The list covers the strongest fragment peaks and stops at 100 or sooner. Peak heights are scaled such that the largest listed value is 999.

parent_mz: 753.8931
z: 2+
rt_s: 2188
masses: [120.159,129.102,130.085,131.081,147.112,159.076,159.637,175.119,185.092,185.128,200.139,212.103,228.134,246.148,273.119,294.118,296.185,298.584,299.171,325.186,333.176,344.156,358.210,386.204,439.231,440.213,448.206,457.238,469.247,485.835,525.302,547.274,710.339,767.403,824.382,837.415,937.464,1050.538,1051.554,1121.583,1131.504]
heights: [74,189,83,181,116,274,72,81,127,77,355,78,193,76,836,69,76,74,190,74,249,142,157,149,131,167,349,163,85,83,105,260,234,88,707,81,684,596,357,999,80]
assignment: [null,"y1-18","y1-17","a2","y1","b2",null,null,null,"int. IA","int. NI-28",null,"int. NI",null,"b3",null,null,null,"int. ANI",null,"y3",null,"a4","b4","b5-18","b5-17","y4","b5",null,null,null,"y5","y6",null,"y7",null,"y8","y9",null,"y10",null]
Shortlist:
  SANIALINYVDGEK (near certain, 99%)
Formula: C66H107N17O23
Calculated monoisotopic mass: 1505.7726 Da
Precursor mass error: -0.6 ppm
Bonds covered: 11 of 13
Measured neutral mass: 1505.772 Da
Residues whose order the peaks leave open: S1-A2, G12-E13

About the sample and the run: Protein cleavage by trypsin. Instrument and fragmentation method: Q Exactive HF, HCD.